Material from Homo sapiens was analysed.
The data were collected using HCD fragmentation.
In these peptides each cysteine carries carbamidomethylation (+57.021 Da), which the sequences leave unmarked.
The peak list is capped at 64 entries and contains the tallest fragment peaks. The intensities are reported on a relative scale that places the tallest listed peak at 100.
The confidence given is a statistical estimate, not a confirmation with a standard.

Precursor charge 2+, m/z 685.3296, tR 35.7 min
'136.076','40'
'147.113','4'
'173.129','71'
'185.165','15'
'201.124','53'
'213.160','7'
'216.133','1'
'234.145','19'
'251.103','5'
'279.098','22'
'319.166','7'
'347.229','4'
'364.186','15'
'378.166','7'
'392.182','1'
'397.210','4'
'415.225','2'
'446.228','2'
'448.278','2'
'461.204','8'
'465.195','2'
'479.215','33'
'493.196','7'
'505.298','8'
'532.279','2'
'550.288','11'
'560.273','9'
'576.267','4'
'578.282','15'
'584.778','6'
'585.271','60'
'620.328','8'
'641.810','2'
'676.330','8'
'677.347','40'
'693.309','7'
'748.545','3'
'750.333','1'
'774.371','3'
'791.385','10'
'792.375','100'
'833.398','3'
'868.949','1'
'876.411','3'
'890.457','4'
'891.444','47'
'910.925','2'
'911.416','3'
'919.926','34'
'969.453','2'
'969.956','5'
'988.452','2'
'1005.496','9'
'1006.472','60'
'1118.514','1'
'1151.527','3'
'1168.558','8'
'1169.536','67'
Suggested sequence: SLYDVDGN(+0.98)GTISK [0.99]
PTMs: deamidation on N8
Formula: C58H92N14O24
Precursor error: +2.7 ppm
Explained intensity: 85%
Cleavages seen: 12 of 12
Protein's organism: Homo sapiens
Order not fixed by the main ion series: none
Matched peaks: 147.11 = y1 | 234.15 = y2 | 347.23 = y3 | 448.28 = y4 | 505.30 = y5 | 620.33 = y6 | 677.35 = y7 | 792.38 = y8 | 891.44 = y9 | 446.23 = y9 2+ | 1006.47 = y10 | 1169.54 = y11 | 585.27 = y11 2+ | 641.81 = y12 2+ | 201.12 = b2 | 364.19 = b3 | 479.22 = b4 | 578.28 = b5 | 693.31 = b6 | 750.33 = b7 | 216.13 = y2-H2O | 774.37 = y8-H2O | 988.45 = y10-H2O | 1151.53 = y11-H2O | 576.27 = y11-H2O 2+ | 461.20 = b4-H2O | 560.27 = b5-H2O | 173.13 = a2 | 550.29 = a5 | 676.33 = parent-H2O 2+ | 251.10 = YD-CO internal | 279.10 = YD internal | 378.17 = YDV internal | 392.18 = LYD internal | 493.20 = YDVD internal | 136.08 = imm(Y)